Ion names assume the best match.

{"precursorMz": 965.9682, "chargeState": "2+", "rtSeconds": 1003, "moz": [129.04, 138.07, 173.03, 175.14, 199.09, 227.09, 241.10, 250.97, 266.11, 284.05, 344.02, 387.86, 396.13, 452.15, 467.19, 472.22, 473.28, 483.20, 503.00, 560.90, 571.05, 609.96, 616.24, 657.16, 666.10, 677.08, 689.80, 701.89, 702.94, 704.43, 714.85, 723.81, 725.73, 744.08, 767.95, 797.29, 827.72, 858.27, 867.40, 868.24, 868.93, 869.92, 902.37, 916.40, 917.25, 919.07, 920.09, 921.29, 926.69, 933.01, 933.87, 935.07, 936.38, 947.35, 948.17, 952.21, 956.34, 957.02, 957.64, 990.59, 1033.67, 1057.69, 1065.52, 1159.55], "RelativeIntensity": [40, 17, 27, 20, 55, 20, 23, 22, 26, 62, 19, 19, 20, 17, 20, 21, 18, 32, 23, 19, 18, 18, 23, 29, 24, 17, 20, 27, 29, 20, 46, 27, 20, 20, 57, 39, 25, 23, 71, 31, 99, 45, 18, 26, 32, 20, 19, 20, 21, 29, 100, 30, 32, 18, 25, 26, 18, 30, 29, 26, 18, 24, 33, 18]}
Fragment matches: 284.05 y2 +HK, 1065.52 y9, 723.81 y12++ +MIH, 227.09 b2 +LL, 616.24 b5 +EEM, 767.95 b13++, 129.04 y1-H2O, 266.11 y2-H2O, 467.19 b4-H2O, 199.09 a2, 957.02 precursor-H2O++
Putative IDs:
#1 LLEEMIHHC[Carbamidomethyl]AANDIHK: good
Mods: carbamidomethylation on C9
Elemental formula: C82H131N25O25S2
Mass error: +1.5 ppm
Share of listed intensity explained: 21%
Backbone bonds with an ion: 6 of 15
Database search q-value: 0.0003
Protein match: Replication factor C subunit 2 (RfC4, P53034)
Residues: 242-257
Protein's organism: Drosophila melanogaster

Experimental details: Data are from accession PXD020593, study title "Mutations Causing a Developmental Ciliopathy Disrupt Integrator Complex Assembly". Species listed for the study: Drosophila melanogaster and Homo sapiens. The study identifies INTS13 germline variants in families with an oral-facial-digital ciliopathy and tests how they affect Integrator complex assembly. These runs are affinity pull-downs from nuclear extracts of S2 cells expressing tagged wild-type INTS13, the two patient-derived INTS13 variants, or INTS15, compared with control pull-downs, to identify co-purifying Integrator subunits. Sample conditions: strain: S2. Digestion was done with trypsin. These spectra were measured on Orbitrap Fusion. Fragment masses are of low resolution, good to about 0.5 m/z.